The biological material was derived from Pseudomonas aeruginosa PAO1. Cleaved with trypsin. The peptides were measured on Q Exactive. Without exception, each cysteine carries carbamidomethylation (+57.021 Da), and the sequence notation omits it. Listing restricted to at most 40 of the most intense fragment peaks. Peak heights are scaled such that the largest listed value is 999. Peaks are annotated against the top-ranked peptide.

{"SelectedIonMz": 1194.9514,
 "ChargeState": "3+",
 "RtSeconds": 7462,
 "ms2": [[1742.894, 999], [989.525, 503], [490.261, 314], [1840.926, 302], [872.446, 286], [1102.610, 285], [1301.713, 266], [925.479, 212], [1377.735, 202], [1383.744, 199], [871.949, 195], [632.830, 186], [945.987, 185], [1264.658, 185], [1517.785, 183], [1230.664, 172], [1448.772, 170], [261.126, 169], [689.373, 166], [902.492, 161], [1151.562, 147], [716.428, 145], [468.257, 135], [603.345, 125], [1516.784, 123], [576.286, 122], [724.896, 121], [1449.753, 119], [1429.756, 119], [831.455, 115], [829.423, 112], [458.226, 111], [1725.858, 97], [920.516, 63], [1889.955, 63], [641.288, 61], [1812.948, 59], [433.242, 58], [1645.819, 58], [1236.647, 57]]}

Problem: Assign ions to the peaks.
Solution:
- 433.242: y5
- 490.261: y6 +G
- 603.345: y7 +L
- 716.428: y8 +L
- 831.455: y9 +D
- 902.492: y10 +A
- 989.525: y11 +S
- 1102.610: y12 +L
- 1230.664: y13 +Q
- 1301.713: y14 +A
- 1429.756: y15 +Q
- 1516.784: y16 +S
- 1645.819: y17 +E
- 1742.894: y18 +P
- 871.949: y18 2+
- 1889.955: y19 +F
- 458.226: b5
- 925.479: b9
- 1151.562: b11 +PE
- 576.286: b11 2+
- 1264.658: b12 +L
- 632.830: b12 2+
- 1377.735: b13 +L
- 689.373: b13 2+
- 1448.772: b14 +A
- 724.896: b14 2+
- 1840.926: b18
- 1725.858: y18-NH3
- 1812.948: a18
- 468.257: internal-PRDV
- 641.288: internal-PESQAQ
- 872.446: y18 2+ M+1
- 1517.785: y16 M+1

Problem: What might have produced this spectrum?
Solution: LTGADPRDVPELLAGSTFPESQAQLSADLLGGGTAK
Confidence: 0.99